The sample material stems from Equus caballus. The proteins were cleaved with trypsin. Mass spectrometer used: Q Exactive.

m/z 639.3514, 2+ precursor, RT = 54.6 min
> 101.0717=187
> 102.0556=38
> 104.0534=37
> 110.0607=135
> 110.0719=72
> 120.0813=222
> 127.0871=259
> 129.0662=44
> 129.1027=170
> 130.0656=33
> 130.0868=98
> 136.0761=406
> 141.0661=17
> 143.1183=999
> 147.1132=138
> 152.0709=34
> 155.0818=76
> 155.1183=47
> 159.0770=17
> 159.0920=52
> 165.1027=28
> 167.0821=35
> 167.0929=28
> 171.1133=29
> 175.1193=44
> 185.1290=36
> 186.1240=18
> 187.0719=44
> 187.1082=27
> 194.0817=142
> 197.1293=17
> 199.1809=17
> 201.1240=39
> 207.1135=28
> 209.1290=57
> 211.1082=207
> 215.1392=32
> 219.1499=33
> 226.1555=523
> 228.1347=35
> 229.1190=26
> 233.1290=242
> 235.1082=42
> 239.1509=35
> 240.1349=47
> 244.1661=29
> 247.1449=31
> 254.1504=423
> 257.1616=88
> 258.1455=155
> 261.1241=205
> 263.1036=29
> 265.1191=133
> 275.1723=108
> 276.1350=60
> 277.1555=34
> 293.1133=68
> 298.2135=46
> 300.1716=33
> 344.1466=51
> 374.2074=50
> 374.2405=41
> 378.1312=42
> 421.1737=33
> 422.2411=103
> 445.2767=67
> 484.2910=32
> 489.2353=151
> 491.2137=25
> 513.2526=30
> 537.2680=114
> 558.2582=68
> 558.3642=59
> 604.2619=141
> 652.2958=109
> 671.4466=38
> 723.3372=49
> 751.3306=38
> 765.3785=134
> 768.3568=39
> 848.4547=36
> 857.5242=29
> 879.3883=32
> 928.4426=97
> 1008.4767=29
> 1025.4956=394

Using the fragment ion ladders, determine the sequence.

The precursor ion (m/z 639.3514, charge 2+) has a neutral mass of 1276.688 Da.

y series (read from the C-terminus; start 19.018, water plus a proton):
y1 147.1132: +128.0954 = K
y2 275.1723: +128.0591 = Q
y3 374.2405: +99.0682 = V
y4 445.2767: +71.0362 = A
y5 558.3642: +113.0875 = L/I
y6 671.4466: +113.0824 = L/I
y7 857.5242: +186.0776 = W
From the last y ion to the intact peptide (MH+): 420.17 = a gap, not read here

The b-ion series, read from the N-terminus, with a start of 1.007 (one proton):
b2 293.1133: +292.1060 = tentatively E + Y, order unknown
b3 421.1737: +128.0604 = Q

That gives [292.1060 Da]QWLLAVQK; these steps do not settle the rest. Leu and Ile weigh the same, so both are written L.

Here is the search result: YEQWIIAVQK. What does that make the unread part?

YE weighs 292.106, for the gap of 292.1060.
Peptide mass: 1276.682 Da (calculated).

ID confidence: firm
Assigned peaks: imm(Y) (136.0761), imm(Q) (101.0717), y(1)-H2O (129.1027), y(2)-NH3 (258.1455), y(1) (147.1132), a(2) (265.1191), y(2) (275.1723), y(1)-NH3 (130.0868), y(2)-H2O (257.1616), b(2) (293.1133), y(4) (445.2767), y(5) (558.3642), imm(W) (159.0920), y(3) (374.2405), imm(E) (102.0556), y(6) (671.4466), b(3) (421.1737), y(7) (857.5242)